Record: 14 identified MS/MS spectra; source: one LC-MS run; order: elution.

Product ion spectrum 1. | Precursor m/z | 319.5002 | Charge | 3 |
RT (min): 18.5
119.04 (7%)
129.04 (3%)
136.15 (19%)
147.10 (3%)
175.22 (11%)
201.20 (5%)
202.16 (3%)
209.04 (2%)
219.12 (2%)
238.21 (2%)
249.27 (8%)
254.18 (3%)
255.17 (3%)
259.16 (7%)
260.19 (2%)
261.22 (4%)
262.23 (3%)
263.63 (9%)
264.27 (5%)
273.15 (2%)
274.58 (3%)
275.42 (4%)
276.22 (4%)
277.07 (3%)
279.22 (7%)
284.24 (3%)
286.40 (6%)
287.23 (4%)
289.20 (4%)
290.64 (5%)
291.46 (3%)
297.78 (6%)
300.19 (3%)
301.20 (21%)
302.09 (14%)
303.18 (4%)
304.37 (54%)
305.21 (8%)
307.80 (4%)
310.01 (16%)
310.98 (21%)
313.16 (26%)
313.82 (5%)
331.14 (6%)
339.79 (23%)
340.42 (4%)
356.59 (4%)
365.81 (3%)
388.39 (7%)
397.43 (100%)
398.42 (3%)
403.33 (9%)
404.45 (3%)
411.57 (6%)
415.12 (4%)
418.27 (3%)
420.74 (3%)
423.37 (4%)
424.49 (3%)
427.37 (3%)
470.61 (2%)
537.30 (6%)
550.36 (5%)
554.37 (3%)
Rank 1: YDKFVER (0.99)
Precursor mass error: +2.5 ppm; Bonds covered: 6 of 6; Observed mass: 955.479 Da; Residues whose order the peaks leave open: none
Fragment ions: imm. Y 136.15; y1+ 175.22; b2+ 279.22; y2+ 304.37; y5++ 339.79; y6++ 397.43; y3+ 403.33; y3+ isotope 404.45; y4+ 550.36; b4+ 554.37

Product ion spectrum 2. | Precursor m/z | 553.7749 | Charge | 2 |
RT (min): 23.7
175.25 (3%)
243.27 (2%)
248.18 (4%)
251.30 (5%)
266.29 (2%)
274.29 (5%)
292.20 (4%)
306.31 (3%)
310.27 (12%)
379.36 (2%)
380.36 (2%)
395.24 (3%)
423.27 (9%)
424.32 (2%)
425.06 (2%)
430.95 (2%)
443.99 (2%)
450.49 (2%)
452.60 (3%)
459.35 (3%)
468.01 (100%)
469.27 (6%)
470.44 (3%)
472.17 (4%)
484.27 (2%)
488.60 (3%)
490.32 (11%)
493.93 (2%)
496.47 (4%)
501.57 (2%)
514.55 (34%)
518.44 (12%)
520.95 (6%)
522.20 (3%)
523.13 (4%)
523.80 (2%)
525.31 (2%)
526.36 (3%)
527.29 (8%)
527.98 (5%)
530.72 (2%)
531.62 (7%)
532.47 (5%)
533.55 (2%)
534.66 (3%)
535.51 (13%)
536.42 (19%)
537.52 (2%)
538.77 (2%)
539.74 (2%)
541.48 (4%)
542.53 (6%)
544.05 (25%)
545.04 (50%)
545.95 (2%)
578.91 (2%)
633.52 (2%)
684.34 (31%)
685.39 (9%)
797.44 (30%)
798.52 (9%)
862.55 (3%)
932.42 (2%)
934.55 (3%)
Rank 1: ATHLQSYMR (0.99)
Precursor mass error: +1.2 ppm; Bonds covered: 7 of 8; Observed mass: 1105.535 Da; Residues whose order the peaks leave open: Q5-S6
Fragment ions: y1+ 175.25; b3-H2O+ 292.20; y2+ 306.31; b3+ 310.27; a4+ 395.24; b4+ 423.27; b4+ isotope 424.32; y7++ 468.01; y3+ 469.27; y8++ 518.44; precursor-H2O++ 545.04; y5+ 684.34; y5+ isotope 685.39; y6+ 797.44; y6+ isotope 798.52; b8+ 932.42; y7+ 934.55

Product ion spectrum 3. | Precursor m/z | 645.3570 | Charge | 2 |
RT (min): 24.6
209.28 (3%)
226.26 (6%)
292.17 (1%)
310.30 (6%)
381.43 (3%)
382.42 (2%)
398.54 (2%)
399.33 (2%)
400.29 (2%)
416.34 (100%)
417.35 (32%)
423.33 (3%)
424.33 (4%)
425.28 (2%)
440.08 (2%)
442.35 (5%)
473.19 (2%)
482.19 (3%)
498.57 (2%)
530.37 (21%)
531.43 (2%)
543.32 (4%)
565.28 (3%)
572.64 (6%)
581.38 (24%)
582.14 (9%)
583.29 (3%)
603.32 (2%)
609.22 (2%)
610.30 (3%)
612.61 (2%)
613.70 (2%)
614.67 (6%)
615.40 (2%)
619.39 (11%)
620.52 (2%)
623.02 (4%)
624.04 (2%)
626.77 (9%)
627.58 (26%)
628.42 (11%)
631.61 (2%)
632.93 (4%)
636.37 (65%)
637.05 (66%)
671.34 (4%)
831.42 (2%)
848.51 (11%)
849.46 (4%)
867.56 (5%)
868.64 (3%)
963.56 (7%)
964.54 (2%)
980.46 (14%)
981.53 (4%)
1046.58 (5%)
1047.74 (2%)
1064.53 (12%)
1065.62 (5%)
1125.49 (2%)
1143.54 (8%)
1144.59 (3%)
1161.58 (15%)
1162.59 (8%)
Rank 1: KPTDTQPVLYK (0.99)
Precursor mass error: -2.5 ppm; Bonds covered: 8 of 10; Observed mass: 1288.699 Da; Residues whose order the peaks leave open: T3-D4, P7-V8
Fragment ions: b2-NH3+ 209.28; b2+ 226.26; y3+ 423.33; b4-H2O+ 424.33; b4+ 442.35; b5+ 543.32; y10++ 581.38; y5+ 619.39; y5+ isotope 620.52; precursor-H2O++ 636.37; b6+ 671.34; y7+ 848.51; b8+ 867.56; b8+ isotope 868.64; b9+ 980.46; b9+ isotope 981.53; y9-H2O+ 1046.58; y9-H2O+ isotope 1047.74; y9+ 1064.53; y9+ isotope 1065.62; b10+ 1143.54; y10+ 1161.58; y10+ isotope 1162.59

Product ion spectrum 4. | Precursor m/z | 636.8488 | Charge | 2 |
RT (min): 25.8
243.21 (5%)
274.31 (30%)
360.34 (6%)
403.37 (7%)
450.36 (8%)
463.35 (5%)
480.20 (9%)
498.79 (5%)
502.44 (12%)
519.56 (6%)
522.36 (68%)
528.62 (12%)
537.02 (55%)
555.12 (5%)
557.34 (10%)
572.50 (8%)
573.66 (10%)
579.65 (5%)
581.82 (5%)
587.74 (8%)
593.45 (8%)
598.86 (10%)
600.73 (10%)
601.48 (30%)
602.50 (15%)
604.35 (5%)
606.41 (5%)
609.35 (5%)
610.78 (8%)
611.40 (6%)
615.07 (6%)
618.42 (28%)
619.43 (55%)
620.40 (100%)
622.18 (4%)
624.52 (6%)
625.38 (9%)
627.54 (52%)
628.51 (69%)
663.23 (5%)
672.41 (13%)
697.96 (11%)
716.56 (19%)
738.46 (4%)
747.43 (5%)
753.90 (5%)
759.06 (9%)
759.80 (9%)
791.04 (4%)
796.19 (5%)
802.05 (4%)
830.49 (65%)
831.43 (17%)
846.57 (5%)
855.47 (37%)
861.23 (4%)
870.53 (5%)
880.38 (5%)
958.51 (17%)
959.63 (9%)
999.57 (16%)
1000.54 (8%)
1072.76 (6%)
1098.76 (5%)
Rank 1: SLNKNDVVEVR (0.99)
Precursor mass error: -0.2 ppm; Bonds covered: 10 of 10; Observed mass: 1271.683 Da; Residues whose order the peaks leave open: none
Fragment ions: y2+ 274.31; y3+ 403.37; y4+ 502.44; y9++ 537.02; b5+ 557.34; y10++ 593.45; y5+ 601.48; y5+ isotope 602.50; precursor-H2O++ 627.54; b6+ 672.41; y6+ 716.56; y7+ 830.49; y7+ isotope 831.43; b8+ 870.53; y8+ 958.51; y8+ isotope 959.63; b9+ 999.57; b9+ isotope 1000.54; y9+ 1072.76; b10+ 1098.76

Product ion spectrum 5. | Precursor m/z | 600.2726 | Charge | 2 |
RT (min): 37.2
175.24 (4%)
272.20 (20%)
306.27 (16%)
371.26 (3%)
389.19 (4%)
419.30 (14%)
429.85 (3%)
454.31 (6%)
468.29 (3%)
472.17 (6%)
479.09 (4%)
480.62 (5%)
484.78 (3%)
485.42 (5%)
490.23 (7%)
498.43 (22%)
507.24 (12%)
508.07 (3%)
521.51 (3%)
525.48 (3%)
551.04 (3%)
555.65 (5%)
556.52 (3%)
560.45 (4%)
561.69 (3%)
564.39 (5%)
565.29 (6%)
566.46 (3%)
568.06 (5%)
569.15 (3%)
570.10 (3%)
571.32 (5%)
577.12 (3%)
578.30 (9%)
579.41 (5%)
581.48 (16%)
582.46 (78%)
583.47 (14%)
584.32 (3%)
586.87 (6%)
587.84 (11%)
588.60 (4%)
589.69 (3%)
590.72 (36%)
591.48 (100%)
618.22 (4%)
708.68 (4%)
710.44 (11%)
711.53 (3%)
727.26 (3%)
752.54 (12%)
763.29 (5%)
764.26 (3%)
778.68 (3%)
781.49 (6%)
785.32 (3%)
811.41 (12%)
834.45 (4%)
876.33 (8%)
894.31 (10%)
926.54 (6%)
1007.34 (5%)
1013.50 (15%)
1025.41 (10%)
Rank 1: ADSDTQYLMR (0.99)
Precursor mass error: +1.5 ppm; Bonds covered: 8 of 9; Observed mass: 1198.531 Da; Residues whose order the peaks leave open: A1-D2
Fragment ions: y1+ 175.24; y2+ 306.27; b4-H2O+ 371.26; b4+ 389.19; y3+ 419.30; b5-H2O+ 472.17; b5+ 490.23; y8-H2O++ 498.43; y8++ 507.24; y4-H2O+ 564.39; y4+ 582.46; y4+ isotope 583.47; precursor-H2O++ 591.48; b6+ 618.22; y5+ 710.44; y5+ isotope 711.53; b7-H2O+ 763.29; b7+ 781.49; y6+ 811.41; b8-H2O+ 876.33; b8+ 894.31; y7+ 926.54; y8+ 1013.50; b9+ 1025.41

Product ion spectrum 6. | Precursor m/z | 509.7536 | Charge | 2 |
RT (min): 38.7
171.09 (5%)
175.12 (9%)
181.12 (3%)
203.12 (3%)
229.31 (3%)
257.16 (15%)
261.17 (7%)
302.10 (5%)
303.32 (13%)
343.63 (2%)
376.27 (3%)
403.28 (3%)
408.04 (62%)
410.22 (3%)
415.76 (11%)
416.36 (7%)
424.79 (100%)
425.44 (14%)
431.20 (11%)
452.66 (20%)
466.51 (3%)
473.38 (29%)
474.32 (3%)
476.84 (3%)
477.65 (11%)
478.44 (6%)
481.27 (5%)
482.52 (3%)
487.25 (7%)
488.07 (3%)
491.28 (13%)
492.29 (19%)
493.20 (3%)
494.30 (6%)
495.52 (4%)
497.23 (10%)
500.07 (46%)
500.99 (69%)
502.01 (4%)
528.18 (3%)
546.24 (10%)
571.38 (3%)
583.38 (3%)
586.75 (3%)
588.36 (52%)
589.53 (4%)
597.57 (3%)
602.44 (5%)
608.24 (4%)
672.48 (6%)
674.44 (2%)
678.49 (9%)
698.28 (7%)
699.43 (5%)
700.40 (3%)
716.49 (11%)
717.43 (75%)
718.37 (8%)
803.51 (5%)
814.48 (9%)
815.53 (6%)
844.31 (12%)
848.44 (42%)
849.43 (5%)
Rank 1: GLMEDGLQR (0.99)
Precursor mass error: +1.3 ppm; Bonds covered: 8 of 8; Observed mass: 1017.493 Da; Residues whose order the peaks leave open: none
Fragment ions: b2+ 171.09; y1+ 175.12; b3+ 302.10; y2+ 303.32; a4+ 403.28; y7-H2O++ 415.76; y3+ 416.36; y7++ 424.79; b4+ 431.20; y4+ 473.38; y4+ isotope 474.32; y8++ 481.27; precursor-H2O++ 500.99; b5-H2O+ 528.18; b5+ 546.24; y5-NH3+ 571.38; y5+ 588.36; y5+ isotope 589.53; b7-H2O+ 698.28; b7+ 716.49; y6+ 717.43; y6+ isotope 718.37; b8+ 844.31; y7+ 848.44; y7+ isotope 849.43

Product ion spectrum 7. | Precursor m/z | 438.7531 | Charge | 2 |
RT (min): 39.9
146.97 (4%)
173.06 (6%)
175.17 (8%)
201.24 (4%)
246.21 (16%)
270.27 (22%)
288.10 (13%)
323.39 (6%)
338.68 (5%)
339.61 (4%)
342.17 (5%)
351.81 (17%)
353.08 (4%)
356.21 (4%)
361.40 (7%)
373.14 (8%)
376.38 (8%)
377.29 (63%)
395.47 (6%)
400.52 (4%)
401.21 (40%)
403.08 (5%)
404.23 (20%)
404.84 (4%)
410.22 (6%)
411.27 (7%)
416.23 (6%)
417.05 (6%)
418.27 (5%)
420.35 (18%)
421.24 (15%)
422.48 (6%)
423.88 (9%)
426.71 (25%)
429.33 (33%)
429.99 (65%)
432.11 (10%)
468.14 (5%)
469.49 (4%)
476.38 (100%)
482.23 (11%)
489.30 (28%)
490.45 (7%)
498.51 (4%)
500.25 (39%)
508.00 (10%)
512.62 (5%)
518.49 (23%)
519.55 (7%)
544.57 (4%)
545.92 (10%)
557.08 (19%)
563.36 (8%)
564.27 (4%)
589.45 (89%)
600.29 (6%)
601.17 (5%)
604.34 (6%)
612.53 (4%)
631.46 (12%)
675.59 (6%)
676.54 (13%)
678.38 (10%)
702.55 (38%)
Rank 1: SSILVMAR (0.99)
Precursor mass error: +2.0 ppm; Bonds covered: 5 of 7; Observed mass: 875.492 Da; Residues whose order the peaks leave open: A7-R8
Fragment ions: y2+ 246.21; b3-H2O+ 270.27; b3+ 288.10; y6++ 351.81; y3+ 377.29; b4+ 401.21; precursor-H2O++ 429.99; y4+ 476.38; b5+ 500.25; y5+ 589.45; b6+ 631.46; y6+ 702.55

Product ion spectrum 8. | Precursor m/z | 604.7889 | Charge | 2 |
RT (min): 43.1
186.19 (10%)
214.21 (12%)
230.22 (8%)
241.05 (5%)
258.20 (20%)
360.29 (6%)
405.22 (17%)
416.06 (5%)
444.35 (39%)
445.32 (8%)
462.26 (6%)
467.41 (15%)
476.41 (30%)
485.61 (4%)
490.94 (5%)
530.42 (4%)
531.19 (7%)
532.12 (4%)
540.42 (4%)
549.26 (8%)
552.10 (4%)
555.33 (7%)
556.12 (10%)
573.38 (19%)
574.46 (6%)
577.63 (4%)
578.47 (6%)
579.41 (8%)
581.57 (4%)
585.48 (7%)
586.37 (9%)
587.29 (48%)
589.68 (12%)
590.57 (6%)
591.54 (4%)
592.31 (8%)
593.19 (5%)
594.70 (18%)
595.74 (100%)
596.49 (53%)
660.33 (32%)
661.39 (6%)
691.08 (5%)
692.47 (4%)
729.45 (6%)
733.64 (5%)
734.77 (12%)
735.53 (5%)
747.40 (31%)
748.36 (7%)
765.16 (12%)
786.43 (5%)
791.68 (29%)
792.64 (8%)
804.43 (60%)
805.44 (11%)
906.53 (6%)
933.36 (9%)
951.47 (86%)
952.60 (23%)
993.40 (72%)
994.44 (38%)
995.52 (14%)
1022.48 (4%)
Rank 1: WAFGSSEPATR (0.99)
Precursor mass error: +0.9 ppm; Bonds covered: 8 of 10; Observed mass: 1207.563 Da; Residues whose order the peaks leave open: P8-A9, T10-R11
Fragment ions: a2+ 230.22; b2+ 258.20; b3+ 405.22; y4+ 444.35; y4+ isotope 445.32; b4+ 462.26; y9-H2O++ 467.41; y9++ 476.41; b5-H2O+ 531.19; b5+ 549.26; y5-H2O+ 555.33; y5+ 573.38; y5+ isotope 574.46; precursor-H2O++ 595.74; y6+ 660.33; y6+ isotope 661.39; y7-H2O+ 729.45; y7+ 747.40; y7+ isotope 748.36; y8-H2O+ 786.43; y8+ 804.43; y8+ isotope 805.44; b9+ 933.36; y9+ 951.47; y9+ isotope 952.60; y10+ 1022.48

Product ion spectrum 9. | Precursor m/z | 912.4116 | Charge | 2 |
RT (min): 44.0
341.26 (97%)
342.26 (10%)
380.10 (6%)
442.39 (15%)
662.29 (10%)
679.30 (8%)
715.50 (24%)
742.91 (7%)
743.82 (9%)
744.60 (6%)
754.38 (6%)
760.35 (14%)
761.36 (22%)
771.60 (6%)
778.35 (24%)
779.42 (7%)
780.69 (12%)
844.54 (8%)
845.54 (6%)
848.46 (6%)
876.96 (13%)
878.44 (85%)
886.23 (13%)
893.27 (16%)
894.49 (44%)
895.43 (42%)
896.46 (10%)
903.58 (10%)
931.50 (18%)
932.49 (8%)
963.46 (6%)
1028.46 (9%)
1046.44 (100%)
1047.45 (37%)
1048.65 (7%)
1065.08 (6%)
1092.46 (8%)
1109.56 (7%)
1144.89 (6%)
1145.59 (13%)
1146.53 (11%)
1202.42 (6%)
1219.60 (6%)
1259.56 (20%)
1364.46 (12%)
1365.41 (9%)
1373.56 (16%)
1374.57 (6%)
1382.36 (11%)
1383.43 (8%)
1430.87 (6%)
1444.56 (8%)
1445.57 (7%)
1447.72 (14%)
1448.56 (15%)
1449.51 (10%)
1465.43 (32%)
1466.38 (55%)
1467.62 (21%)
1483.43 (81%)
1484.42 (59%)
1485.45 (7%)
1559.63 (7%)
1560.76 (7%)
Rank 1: TYDANNVDSESWTPPK (0.99)
Precursor mass error: +4.2 ppm; Bonds covered: 11 of 15; Observed mass: 1822.809 Da; Residues whose order the peaks leave open: T1-Y2, S11-W12, P14-K16
Fragment ions: y3+ 341.26; b3+ 380.10; y4+ 442.39; b6-NH3+ 662.29; b6+ 679.30; y6+ 715.50; b7-H2O+ 760.35; b7-NH3+ 761.36; b7+ 778.35; b7+ isotope 779.42; y14++ 780.69; y7+ 844.54; b8+ 893.27; precursor-H2O++ 903.58; y8+ 931.50; y8+ isotope 932.49; b9-NH3+ 963.46; y9-H2O+ 1028.46; y9+ 1046.44; y9+ isotope 1047.45; b10-NH3+ 1092.46; b10+ 1109.56; y10+ 1145.59; y10+ isotope 1146.53; y11+ 1259.56; b12-H2O+ 1364.46; b12-H2O+ isotope 1365.41; y12+ 1373.56; y12+ isotope 1374.57; y13+ 1444.56; y13+ isotope 1445.57; b13+ 1483.43; b13+ isotope 1484.42; y14+ 1559.63; y14+ isotope 1560.76

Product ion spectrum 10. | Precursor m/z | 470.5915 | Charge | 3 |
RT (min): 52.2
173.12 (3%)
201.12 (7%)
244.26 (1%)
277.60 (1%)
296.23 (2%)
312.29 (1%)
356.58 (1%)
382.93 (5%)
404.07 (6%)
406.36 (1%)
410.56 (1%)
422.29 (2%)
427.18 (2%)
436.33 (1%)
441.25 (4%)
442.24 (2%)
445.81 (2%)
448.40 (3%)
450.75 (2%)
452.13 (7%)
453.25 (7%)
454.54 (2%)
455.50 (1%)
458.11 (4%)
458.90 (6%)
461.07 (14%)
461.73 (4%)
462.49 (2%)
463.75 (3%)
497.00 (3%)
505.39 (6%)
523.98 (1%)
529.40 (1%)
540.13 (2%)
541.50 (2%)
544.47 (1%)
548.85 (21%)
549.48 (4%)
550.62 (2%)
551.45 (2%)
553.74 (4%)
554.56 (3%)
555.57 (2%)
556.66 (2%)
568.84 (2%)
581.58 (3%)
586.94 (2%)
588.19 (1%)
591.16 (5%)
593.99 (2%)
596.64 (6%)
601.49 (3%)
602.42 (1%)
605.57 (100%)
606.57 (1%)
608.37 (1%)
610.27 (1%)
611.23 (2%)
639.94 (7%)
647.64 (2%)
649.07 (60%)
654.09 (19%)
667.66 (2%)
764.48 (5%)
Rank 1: ISLSNMPIIEHR (0.99)
Precursor mass error: +2.1 ppm; Bonds covered: 7 of 11; Observed mass: 1408.753 Da; Residues whose order the peaks leave open: P7-I9, E10-R12
Fragment ions: a2+ 173.12; b2+ 201.12; b3-H2O+ 296.23; y6++ 382.93; y3+ 441.25; y7++ 448.40; y8++ 505.39; y9++ 548.85; y10++ 605.57; y11++ 649.07; y6+ 764.48

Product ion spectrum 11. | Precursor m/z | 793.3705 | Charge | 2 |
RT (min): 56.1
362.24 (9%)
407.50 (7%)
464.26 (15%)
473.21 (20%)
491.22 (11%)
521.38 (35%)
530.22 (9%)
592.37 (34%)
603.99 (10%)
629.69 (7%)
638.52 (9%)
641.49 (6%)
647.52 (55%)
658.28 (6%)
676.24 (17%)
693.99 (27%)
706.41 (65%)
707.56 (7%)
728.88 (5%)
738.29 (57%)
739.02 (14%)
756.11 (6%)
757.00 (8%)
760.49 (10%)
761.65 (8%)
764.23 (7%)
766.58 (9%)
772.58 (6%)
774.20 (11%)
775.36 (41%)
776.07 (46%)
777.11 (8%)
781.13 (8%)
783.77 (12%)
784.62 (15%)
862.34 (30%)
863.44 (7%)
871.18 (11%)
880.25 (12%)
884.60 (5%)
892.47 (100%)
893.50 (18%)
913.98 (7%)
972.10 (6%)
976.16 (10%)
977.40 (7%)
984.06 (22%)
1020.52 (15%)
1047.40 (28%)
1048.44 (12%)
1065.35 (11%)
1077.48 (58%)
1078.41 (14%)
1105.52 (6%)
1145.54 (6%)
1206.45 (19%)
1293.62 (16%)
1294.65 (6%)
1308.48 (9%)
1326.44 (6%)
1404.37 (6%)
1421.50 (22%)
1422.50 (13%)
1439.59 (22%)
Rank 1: EYSEGQWNAGGFIK (0.99)
Precursor mass error: +3.5 ppm; Bonds covered: 12 of 13; Observed mass: 1584.726 Da; Residues whose order the peaks leave open: G11-F12
Fragment ions: b3-H2O+ 362.24; y4+ 464.26; b4-H2O+ 491.22; y5+ 521.38; y6+ 592.37; y11++ 603.99; y12-H2O++ 638.52; y12++ 647.52; b6-H2O+ 676.24; y7+ 706.41; y7+ isotope 707.56; y13++ 728.88; precursor-H2O++ 784.62; b7-H2O+ 862.34; b7+ 880.25; y8+ 892.47; y8+ isotope 893.50; y9+ 1020.52; b9-H2O+ 1047.40; b9+ 1065.35; y10+ 1077.48; y10+ isotope 1078.41; b10-NH3+ 1105.52; y11+ 1206.45; y12+ 1293.62; y12+ isotope 1294.65; b12-H2O+ 1308.48; b12+ 1326.44; b13+ 1439.59

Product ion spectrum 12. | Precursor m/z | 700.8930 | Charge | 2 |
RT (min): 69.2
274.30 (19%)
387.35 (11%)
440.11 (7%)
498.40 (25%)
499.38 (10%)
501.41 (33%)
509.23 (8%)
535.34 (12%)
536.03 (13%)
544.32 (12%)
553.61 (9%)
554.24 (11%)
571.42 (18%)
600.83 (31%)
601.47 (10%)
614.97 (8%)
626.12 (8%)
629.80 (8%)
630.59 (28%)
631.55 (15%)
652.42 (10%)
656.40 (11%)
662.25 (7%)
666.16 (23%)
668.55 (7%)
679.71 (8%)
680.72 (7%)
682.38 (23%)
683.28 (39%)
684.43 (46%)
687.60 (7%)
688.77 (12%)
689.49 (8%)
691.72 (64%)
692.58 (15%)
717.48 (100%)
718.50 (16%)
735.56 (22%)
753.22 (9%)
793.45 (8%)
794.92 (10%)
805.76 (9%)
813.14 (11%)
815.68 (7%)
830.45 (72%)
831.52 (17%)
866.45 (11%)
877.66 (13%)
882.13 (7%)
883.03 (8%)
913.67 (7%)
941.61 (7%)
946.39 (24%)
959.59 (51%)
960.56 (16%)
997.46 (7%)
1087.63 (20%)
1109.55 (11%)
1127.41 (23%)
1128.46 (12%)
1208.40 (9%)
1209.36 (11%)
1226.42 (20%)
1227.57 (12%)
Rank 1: LSIQELSENIVR (0.99)
Precursor mass error: +3.1 ppm; Bonds covered: 8 of 11; Observed mass: 1399.771 Da; Residues whose order the peaks leave open: L1-S2, S7-E8, V11-R12
Fragment ions: y2+ 274.30; y3+ 387.35; y4+ 501.41; y9++ 544.32; b5+ 571.42; y10++ 600.83; b6+ 684.43; precursor-H2O++ 691.72; y6+ 717.48; y6+ isotope 718.50; y7+ 830.45; y7+ isotope 831.52; y8-H2O+ 941.61; y8+ 959.59; y8+ isotope 960.56; b9-NH3+ 997.46; y9+ 1087.63

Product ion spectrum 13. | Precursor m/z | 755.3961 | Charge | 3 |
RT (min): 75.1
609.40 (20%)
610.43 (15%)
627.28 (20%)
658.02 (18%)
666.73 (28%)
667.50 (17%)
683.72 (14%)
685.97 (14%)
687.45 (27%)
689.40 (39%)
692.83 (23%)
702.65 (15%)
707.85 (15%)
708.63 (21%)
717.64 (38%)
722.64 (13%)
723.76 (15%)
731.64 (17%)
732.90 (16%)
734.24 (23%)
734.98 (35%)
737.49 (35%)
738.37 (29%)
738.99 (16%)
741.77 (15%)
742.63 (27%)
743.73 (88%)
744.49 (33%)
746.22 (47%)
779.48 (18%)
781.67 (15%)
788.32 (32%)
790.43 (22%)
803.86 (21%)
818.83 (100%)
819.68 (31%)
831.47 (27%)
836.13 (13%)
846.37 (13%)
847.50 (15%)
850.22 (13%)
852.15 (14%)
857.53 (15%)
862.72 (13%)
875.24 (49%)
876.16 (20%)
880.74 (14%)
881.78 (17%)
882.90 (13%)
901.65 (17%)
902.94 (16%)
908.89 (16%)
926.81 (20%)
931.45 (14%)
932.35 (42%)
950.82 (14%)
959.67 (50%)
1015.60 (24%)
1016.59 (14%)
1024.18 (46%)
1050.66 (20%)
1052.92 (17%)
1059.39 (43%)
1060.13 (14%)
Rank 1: GLFLTDESKDLLTAADNIEAK (0.99)
Precursor mass error: +3.6 ppm; Bonds covered: 7 of 20; Observed mass: 2263.166 Da; Residues whose order the peaks leave open: G1-L12, D16-N17
Fragment ions: y6+ 689.40; b13++ 717.64; b15++ 788.32; y8+ 831.47; b17++ 902.94; y9+ 932.35; b18++ 959.67; b19++ 1024.18; b20++ 1059.39

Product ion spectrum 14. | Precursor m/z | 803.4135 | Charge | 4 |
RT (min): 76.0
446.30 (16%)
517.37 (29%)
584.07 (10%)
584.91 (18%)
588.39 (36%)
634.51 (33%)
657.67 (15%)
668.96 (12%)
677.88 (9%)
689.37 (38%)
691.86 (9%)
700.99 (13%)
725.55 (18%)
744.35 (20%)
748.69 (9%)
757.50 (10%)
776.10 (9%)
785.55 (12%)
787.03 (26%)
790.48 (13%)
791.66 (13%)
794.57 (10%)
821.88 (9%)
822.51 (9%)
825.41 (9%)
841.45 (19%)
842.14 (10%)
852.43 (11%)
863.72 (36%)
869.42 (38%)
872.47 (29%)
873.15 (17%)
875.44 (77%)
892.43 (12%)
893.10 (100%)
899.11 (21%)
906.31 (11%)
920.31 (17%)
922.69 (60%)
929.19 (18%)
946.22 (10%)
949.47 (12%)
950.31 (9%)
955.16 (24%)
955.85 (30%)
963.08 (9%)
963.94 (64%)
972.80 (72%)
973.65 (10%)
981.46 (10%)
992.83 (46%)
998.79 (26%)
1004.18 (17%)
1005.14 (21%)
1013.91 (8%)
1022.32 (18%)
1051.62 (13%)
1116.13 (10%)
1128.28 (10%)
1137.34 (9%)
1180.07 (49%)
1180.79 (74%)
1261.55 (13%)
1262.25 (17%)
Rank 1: AQDFHIILDDVSITELSFGKEYTAAVEAK (0.99)
Precursor mass error: +3.6 ppm; Bonds covered: 19 of 28; Observed mass: 3209.625 Da; Residues whose order the peaks leave open: A1-I7, E27-K29
Fragment ions: y4+ 446.30; y5+ 517.37; y11++ 584.07; b10++ 584.91; y6+ 588.39; b11++ 634.51; b12++ 677.88; y7+ 689.37; y13++ 700.99; y14++ 757.50; b14-H2O++ 776.10; y15++ 821.88; b7+ 825.41; y8+ 852.43; y16++ 872.47; b23+++ 875.44; b16++ 906.31; b25+++ 922.69; y17++ 929.19; b17++ 949.47; b26+++ 955.85; y18++ 972.80; y9+ 981.46; y19++ or b28+++ 1022.32; b19++ 1051.62; y21++ 1137.34; b21++ 1180.07; b22++ 1261.55

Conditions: The sample is from Magallana gigas. Sample details: material: gill mitochondria. The digest was prepared with trypsin. Fragmentation method: CID. Fragment m/z values are accurate only to about 0.5.